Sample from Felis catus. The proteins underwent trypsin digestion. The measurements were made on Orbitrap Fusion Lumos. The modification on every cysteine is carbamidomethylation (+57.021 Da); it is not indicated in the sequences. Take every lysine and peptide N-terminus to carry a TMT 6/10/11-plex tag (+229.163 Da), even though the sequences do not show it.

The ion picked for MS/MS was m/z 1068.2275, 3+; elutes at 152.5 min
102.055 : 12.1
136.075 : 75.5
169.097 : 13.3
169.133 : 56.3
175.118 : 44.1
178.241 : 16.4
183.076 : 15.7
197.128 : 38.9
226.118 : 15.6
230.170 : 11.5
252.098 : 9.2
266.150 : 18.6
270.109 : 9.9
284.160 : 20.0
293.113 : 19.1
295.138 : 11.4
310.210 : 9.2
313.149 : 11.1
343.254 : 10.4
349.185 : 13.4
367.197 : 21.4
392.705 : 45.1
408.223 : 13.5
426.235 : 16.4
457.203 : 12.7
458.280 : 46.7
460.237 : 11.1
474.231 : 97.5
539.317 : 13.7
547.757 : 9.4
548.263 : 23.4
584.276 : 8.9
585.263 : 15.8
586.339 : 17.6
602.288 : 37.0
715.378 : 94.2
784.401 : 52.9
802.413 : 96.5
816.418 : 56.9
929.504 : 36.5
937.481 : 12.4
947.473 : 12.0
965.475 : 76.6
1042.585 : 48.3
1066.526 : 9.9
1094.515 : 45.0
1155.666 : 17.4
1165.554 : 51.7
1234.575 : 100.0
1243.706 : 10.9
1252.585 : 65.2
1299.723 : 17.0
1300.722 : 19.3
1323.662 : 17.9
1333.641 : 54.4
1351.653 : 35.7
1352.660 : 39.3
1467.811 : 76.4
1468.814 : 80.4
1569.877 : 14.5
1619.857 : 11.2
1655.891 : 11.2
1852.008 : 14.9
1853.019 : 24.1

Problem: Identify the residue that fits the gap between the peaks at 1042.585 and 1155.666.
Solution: The gap equals 113.081 and corresponds to leucine or isoleucine (L/I), which has a residue mass of 113.084.

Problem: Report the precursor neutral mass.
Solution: Computed: 3201.661 Da. Method: (m/z − 1.00728) × 3.

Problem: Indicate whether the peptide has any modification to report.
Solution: Nope.

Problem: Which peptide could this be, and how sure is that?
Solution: LDQESYEASVPVSTPAGSLLLTIQPSDR
Reliability: 0.99

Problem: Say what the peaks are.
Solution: 175.118 -> y(1) +R, 474.231 -> y(4) +PSD, 602.288 -> y(5) +Q, 816.418 -> y(7) +TI, 929.504 -> y(8) +L, 1042.585 -> y(9) +L, 1155.666 -> y(10) +L, 1299.723 -> y(12) +GS, 1467.811 -> y(14) +PA, 1655.891 -> y(16) +ST, 1852.008 -> y(18) +PV, 343.254 -> b(1) +L, 458.280 -> b(2) +D, 586.339 -> b(3) +Q, 715.378 -> b(4) +E, 802.413 -> b(5) +S, 965.475 -> b(6) +Y, 1094.515 -> b(7) +E, 1165.554 -> b(8) +A, 1252.585 -> b(9) +S, 1351.653 -> b(10) +V, 457.203 -> y(4)-NH3, 584.276 -> y(5)-H2O, 585.263 -> y(5)-NH3, 349.185 -> y(6)-H2O++, 784.401 -> b(5)-H2O, 947.473 -> b(6)-H2O, 1234.575 -> b(9)-H2O, 1333.641 -> b(10)-H2O, 937.481 -> a(6), 1066.526 -> a(7), 1323.662 -> a(10), 169.097 -> int(PA), 169.133 -> int(VP-CO), 197.128 -> int(VP), 226.118 -> int(QP), 266.150 -> int(SVP-H2O), 284.160 -> int(SVP), 293.113 -> int(YE), 295.138 -> int(QPS-H2O), 313.149 -> int(QPS), 426.235 -> int(IQPS), 539.317 -> int(PAGSLL), 102.055 -> E immonium, 136.075 -> Y immonium, 230.170 -> intact tag, 1300.722 -> y(12) M+1, 1352.660 -> b(10) M+1, 1468.814 -> y(14) M+1, 1853.019 -> y(18) M+1

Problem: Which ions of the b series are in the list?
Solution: b1, b2, b3, b4, b5, b6, b7, b8, b9 and b10.

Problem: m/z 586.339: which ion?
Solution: Ion b(3) is the peak at m/z 586.339: the first 3 residues (LDQ), charge 1+.

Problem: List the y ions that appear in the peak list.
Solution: y1, y4, y5, y7, y8, y9, y10, y12, y14, y16 and y18.

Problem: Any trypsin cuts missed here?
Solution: Zero.